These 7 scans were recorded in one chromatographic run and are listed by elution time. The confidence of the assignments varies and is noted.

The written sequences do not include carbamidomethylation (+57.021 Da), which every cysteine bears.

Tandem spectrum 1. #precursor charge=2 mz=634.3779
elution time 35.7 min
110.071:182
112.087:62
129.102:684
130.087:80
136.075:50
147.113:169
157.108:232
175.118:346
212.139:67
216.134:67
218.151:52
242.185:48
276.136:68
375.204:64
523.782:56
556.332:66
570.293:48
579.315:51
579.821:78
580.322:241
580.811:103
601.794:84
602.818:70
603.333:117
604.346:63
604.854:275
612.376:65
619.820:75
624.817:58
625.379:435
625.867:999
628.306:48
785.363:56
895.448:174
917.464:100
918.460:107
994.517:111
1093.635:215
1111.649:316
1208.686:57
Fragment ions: 175.118 -> y1 +R, 1111.649 -> y10, 556.332 -> y10 2+, 1093.635 -> b10, 157.108 -> y1-H2O, 625.379 -> prec-H2O 2+, 625.867 -> prec-NH3 2+, 112.087 -> imm(R-NH3)
Match: RPLKTSPALER (0.60); alternatively other (0.40)

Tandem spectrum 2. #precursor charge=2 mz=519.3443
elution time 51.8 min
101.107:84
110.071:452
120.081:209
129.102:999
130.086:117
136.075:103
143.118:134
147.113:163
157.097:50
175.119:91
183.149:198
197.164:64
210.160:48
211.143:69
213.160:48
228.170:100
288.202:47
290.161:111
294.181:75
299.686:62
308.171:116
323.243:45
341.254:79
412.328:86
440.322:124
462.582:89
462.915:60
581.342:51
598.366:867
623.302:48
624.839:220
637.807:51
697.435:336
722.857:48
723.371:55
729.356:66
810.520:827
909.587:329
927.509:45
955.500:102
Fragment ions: 175.119 -> y1 +R, 598.366 -> y5, 299.686 -> y5 2+, 697.435 -> y6 +V, 810.520 -> y7 +I, 909.587 -> y8 +V, 228.170 -> b2 +KV, 341.254 -> b3 +I, 440.322 -> b4 +V, 581.342 -> y5-NH3, 210.160 -> b2-H2O, 211.143 -> b2-NH3, 323.243 -> b3-H2O, 101.107 -> a1, 412.328 -> a4, 213.160 -> internal-VI
Match: KVIVPLVNR (0.99)
Molecular formula: C48H88N14O11
Monoisotopic mass: 1036.6757 Da

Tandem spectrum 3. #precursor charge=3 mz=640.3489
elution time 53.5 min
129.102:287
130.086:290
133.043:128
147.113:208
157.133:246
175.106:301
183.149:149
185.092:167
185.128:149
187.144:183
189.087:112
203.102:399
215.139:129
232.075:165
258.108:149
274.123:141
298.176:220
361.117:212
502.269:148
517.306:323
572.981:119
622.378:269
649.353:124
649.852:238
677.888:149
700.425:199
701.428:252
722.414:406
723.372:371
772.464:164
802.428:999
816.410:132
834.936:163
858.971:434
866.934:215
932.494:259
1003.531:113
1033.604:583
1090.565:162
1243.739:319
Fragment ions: 147.113 -> y1 +K, 1033.604 -> y9, 517.306 -> y9 2+, 1243.739 -> y11 +PI, 622.378 -> y11 2+, 722.414 -> y13 2+ +AE, 802.428 -> y14 2+ +C, 858.971 -> y15 2+ +I, 572.981 -> y15 3+, 203.102 -> b2 +TT, 129.102 -> y1-H2O, 130.086 -> y1-NH3, 677.888 -> y12-H2O 2+, 185.092 -> b2-H2O, 298.176 -> b3-H2O, 175.106 -> a2, 187.144 -> internal-TI-CO, 215.139 -> internal-TI, 232.075 -> internal-CA, 274.123 -> internal-IC, 361.117 -> internal-CAE, 133.043 -> imm(C(cam))
Match: TTICAEPIPYKVGDKVK (0.90)
Molecular formula: C86H143N21O26S
Monoisotopic mass: 1918.0234 Da
From protein: Pyruvate kinase (pyk, A0A6N2QYU3)
Position in protein: 72-88

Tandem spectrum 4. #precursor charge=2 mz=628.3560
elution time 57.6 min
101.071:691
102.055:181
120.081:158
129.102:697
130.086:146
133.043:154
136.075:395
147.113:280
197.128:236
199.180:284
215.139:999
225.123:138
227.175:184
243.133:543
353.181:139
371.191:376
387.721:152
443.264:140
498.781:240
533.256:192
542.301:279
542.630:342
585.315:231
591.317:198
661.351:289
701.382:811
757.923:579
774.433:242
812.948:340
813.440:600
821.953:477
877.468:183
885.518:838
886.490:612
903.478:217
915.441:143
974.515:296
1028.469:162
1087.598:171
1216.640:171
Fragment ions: 147.113 -> y1 +K, 885.518 -> y7, 443.264 -> y7 2+, 243.133 -> b2 +EI, 371.191 -> b3 +Q, 129.102 -> y1-H2O, 130.086 -> y1-NH3, 498.781 -> y8-NH3 2+, 225.123 -> b2-H2O, 353.181 -> b3-H2O, 102.055 -> a1, 215.139 -> a2, 101.071 -> imm(Q)
Match: EIQPWVDKIK (0.90)
Molecular formula: C59H94N14O16
Monoisotopic mass: 1254.6972 Da
From protein: Protein translocase subunit SecA (secA, A0AAQ0LVM8)
Position in protein: 21-30
Probable second peptide in the scan: LEQIGKELAELKEQEK (3+), giving 533.256 -> y4, 661.351 -> y5, 774.433 -> y6, 903.478 -> y7, 974.515 -> y8, 1087.598 -> y9, 1216.640 -> y10

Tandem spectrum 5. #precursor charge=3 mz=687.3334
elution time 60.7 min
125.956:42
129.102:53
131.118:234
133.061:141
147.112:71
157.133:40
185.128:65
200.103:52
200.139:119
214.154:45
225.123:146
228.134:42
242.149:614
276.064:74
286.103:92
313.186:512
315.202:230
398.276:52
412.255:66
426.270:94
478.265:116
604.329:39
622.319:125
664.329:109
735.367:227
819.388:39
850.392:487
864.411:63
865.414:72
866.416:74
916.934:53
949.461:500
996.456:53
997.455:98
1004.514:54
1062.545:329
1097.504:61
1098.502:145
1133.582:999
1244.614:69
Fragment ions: 147.112 -> y1 +K, 916.934 -> y17 2+, 228.134 -> b2 +NI, 129.102 -> y1-H2O, 200.139 -> a2
Match: NIGPAIEEMAANEHLDAHK (0.60); alternatively other (0.40)
Probable second peptide in the scan: IQALVDAGEYPAK (2+), giving 242.149 -> b2, 313.186 -> b3, 315.202 -> y3, 426.270 -> b4, 478.265 -> y4, 664.329 -> y6, 735.367 -> y7, 850.392 -> y8, 949.461 -> y9, 1062.545 -> y10, 1133.582 -> y11

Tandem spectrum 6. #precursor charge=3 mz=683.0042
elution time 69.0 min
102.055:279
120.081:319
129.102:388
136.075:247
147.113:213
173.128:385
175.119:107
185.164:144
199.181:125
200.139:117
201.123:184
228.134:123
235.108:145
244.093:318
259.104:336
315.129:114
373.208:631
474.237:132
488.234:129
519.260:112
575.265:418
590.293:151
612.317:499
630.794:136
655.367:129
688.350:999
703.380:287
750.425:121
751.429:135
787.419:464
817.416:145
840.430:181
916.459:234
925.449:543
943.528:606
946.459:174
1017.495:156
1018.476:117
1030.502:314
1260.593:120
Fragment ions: 147.113 -> y1 +K, 373.208 -> y3 +PE, 488.234 -> y4 +D, 575.265 -> y5 +S, 688.350 -> y6 +L, 787.419 -> y7 +V, 916.459 -> y8 +E, 1030.502 -> y9 +N, 519.260 -> b4, 590.293 -> b5 +A, 703.380 -> b6 +I, 817.416 -> b7 +N, 946.459 -> b8 +E, 1017.495 -> b9 +A, 1260.593 -> b11 +NE, 630.794 -> b11 2+, 129.102 -> y1-H2O, 173.128 -> internal-LS-CO, 200.139 -> internal-IN-CO, 201.123 -> internal-LS, 228.134 -> internal-IN, 244.093 -> internal-NE, 315.129 -> internal-NEA, 102.055 -> imm(E), 120.081 -> imm(F)
Match: DKFQAINEANEVLSDPEK (0.99)
Molecular formula: C88H139N23O33
Monoisotopic mass: 2045.9906 Da

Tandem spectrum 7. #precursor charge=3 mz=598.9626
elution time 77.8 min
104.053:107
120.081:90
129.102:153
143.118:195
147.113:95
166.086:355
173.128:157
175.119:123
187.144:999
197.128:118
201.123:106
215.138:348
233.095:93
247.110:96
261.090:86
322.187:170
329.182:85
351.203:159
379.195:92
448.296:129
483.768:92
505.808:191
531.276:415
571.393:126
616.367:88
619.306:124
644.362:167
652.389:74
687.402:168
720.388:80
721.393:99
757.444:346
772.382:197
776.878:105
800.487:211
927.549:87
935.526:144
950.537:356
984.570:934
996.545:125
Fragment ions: 175.119 -> y1 +R, 322.187 -> y2 +F, 619.306 -> y10 2+, 776.878 -> y13 2+ +DSL, 215.138 -> a2, 120.081 -> imm(F)
Match: ELDSLTLDKDVEDFR (0.90)
Molecular formula: C77H123N19O30
Monoisotopic mass: 1793.8683 Da
From protein: Transcription-repair-coupling factor (mfd, A0A6N2SUJ3)
Position in protein: 1006-1020
Probable second peptide in the scan: TIGGIIIPDTAK (2+), giving 147.113 -> y1, 329.182 -> b4, 531.276 -> y5, 644.362 -> y6, 757.444 -> y7, 927.549 -> y9, 984.570 -> y10

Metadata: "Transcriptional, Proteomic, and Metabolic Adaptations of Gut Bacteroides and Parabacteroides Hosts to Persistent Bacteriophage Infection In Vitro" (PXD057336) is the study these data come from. Proteins were proteolysed with trypsin. Instrument: Orbitrap Exploris 480, HCD.